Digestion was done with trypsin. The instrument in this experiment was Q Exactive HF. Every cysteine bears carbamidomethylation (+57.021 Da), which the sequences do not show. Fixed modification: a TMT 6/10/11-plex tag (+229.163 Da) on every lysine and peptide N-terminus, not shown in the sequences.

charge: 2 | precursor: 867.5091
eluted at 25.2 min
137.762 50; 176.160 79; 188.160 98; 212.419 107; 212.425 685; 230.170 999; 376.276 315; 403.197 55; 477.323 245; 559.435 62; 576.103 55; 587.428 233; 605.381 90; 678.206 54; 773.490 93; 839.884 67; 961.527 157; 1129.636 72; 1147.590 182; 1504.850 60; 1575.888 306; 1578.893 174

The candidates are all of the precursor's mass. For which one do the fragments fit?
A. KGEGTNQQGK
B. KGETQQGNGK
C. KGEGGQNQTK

KGEGGQNQTK, listed as C. Matches (b and y ions) = 5 for A, 5 for B and 8 for C.

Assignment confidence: 99%
Ion assignments:
m/z 230.170: whole tag
m/z 376.276: y(1)
m/z 477.323: y(2)
m/z 559.435: a(1)
m/z 587.428: b(1)
m/z 605.381: y(3)
m/z 773.490: b(3)
m/z 961.527: y(7)
m/z 1129.636: b(7)
m/z 1147.590: y(9)